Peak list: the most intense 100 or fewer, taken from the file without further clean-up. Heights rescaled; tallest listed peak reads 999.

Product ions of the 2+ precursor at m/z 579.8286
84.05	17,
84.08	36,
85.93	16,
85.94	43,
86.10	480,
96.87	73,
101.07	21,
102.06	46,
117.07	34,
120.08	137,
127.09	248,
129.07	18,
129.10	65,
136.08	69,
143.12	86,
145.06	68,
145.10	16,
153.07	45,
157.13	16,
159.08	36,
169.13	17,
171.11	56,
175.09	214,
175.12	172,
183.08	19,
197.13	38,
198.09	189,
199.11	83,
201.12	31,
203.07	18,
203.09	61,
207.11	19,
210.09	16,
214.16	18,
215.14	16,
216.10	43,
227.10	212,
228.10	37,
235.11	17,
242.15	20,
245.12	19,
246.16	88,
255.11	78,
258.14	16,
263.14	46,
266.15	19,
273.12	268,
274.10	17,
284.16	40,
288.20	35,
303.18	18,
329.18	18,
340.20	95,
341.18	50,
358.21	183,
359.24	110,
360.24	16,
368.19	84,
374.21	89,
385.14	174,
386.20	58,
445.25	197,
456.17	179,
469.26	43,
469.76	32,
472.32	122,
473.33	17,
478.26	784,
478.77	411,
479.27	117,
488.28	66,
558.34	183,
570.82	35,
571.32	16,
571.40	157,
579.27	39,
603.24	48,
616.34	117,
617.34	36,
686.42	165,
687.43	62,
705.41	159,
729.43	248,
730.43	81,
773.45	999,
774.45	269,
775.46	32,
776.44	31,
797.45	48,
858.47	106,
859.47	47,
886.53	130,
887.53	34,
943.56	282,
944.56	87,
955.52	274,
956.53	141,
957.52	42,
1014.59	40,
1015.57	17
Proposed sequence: GSAGISDVLIAR (confidence 99%)
Calculated monoisotopic mass: 1157.6404 Da
Precursor error: +1.9 ppm
Intensity explained: 45%
Bonds covered: 10 of 11
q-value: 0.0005
Peptide ends: one end was not made by the enzyme
Residues the ladder does not order: G1-S2
Peak identities:
ion	m/z
imm(L/I)	86.10
AG-CO internal	101.07
a2	117.07
AG internal	129.07
GI-CO internal	143.12
b2	145.06
SA internal	159.08
GI internal	171.11
y1	175.12
b3-H2O	198.09
IS internal	201.12
SD internal	203.07
b3	216.10
AGI internal	242.15
a4	245.12
y2	246.16
b4-H2O	255.11
GIS internal	258.14
b4	273.12
SAGI internal	329.18
a5	358.21
y3	359.24
y3 iso1	360.24
b5-H2O	368.19
b5	386.20
y4	472.32
y4 iso1	473.33
prec-H2O^2	570.82
prec-H2O^2 iso1	571.32
y5	571.40
y6	686.42
y6 iso1	687.43
y7	773.45
y7 iso1	774.45
y7 iso2	775.46
y8	886.53
y8 iso1	887.53
y9	943.56
y9 iso1	944.56
y10	1014.59

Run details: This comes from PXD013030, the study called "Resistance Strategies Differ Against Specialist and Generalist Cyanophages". Sample details: organism: Synechococcus; treatment: cyanophage infection. The digest was prepared with trypsin. Instrument and fragmentation method: Q Exactive, HCD.